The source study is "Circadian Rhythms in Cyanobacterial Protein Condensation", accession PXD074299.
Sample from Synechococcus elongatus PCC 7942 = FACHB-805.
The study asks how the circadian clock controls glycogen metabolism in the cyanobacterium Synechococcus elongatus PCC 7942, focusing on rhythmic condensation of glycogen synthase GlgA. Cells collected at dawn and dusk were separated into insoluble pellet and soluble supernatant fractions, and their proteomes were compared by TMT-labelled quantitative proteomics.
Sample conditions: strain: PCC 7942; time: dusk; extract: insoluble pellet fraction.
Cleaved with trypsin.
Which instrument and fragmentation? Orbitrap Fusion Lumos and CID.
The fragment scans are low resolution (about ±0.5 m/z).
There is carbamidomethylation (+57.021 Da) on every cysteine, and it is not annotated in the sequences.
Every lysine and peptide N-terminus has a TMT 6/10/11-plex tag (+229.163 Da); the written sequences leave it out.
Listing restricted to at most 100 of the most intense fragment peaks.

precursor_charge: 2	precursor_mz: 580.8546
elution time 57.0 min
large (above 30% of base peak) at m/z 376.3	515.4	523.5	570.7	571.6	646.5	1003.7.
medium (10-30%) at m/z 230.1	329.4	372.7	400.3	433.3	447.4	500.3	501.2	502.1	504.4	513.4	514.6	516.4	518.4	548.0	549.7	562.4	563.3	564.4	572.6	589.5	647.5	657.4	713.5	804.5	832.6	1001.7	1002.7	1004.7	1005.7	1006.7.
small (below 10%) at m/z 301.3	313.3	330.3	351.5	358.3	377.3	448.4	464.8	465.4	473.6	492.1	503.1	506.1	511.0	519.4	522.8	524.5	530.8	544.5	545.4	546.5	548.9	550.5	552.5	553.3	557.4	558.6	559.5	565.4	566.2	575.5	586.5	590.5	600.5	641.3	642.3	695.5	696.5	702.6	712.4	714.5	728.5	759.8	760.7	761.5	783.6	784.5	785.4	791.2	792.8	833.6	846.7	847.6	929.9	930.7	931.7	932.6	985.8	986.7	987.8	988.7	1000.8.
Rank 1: VADAAAGK
ID confidence: almost certain, 99%
Chemical formula: C45[13C]8H91N11[15N]2O15
Precursor mass error: -1.7 ppm
Share of listed intensity explained: 37%
Backbone bonds with an ion: 7 of 7
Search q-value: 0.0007
Source protein: FAD-dependent thymidylate synthase (Synpcc7942_1044, Q31PE5)
Neutral mass: 1159.695 Da
Stretches of unproven order: none
Labelled peaks:
y1+ 376.3
y2+ 433.3
y3+ 504.4
y4+ 575.5
y5+ 646.5
y6+ 761.5
y7+ 832.6
b1+ 329.4
b2+ 400.3
b3+ 515.4
b4+ 586.5
b5+ 657.4
b6+ 728.5
y1-H2O+ 358.3
a1+ 301.3
prec-H2O++ 571.6
y1+ isotope 377.3
b3+ isotope 516.4
y5+ isotope 647.5
y7+ isotope 833.6